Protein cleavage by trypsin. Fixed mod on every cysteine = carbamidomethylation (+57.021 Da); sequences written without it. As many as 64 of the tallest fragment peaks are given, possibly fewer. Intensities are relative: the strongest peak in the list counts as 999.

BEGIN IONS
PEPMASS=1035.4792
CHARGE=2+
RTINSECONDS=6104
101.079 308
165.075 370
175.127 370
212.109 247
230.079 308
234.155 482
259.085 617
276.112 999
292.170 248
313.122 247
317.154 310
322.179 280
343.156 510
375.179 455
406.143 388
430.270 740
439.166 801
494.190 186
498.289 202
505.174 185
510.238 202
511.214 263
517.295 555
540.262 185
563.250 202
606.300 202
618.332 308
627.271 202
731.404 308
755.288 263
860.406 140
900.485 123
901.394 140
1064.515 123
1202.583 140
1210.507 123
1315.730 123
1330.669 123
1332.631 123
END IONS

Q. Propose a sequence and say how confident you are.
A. {"M(+15.99)QYMGQLNDLEITSPVSK": "99%"}

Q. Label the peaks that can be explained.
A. 430.270 [y4]; 517.295 [y5]; 618.332 [y6]; 731.404 [y7]; 1202.583 [y11]; 1315.730 [y12]; 276.112 [b2]; 439.166 [b3]; 755.288 [b6]; 1210.507 [b10]; 343.156 [internal-LND]

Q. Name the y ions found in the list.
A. y4, y5, y6, y7, y11 and y12.

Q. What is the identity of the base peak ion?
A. m/z 276.112 is due to b2, that is, the first 2 residues (MQ), charge 1+.

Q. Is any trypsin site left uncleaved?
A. There are none.

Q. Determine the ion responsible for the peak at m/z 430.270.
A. The ion y4 gives the peak at m/z 430.270; it corresponds to the last 4 residues (PVSK), charge 1+.